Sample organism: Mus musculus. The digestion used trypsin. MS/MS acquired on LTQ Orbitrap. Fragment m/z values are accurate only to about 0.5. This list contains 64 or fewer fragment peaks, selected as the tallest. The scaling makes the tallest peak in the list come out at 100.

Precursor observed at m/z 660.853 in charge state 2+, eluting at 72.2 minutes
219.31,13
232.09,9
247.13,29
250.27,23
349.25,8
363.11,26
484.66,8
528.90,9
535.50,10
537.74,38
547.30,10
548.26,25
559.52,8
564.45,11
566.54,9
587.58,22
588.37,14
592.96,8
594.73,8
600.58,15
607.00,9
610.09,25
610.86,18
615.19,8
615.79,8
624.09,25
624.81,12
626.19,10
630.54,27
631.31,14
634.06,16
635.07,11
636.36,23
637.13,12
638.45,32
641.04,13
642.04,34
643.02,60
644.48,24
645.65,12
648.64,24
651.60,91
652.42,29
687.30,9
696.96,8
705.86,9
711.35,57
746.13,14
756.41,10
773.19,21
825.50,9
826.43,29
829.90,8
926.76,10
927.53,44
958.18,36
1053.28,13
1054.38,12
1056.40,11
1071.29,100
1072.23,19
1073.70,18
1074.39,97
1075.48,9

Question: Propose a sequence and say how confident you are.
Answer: VFFTDYGQIPK[+6.0201] (confident)

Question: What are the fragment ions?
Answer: 363.11: y3, 548.26: y5, 711.35: y6, 826.43: y7, 927.53: y8, 1074.39: y9, 537.74: y9^2+, 247.13: b2, 610.09: b5, 773.19: b6, 958.18: b8, 1071.29: b9, 232.09: y2-H2O, 1056.40: y9-H2O, 651.60: p-H2O^2+, 1072.23: b9 isotope, 1075.48: y9 isotope

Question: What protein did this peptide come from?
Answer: Prolow-density lipoprotein receptor-related protein 1 (Lrp1, Q91ZX7), residues 338 to 348.

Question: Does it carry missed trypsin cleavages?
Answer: There are none.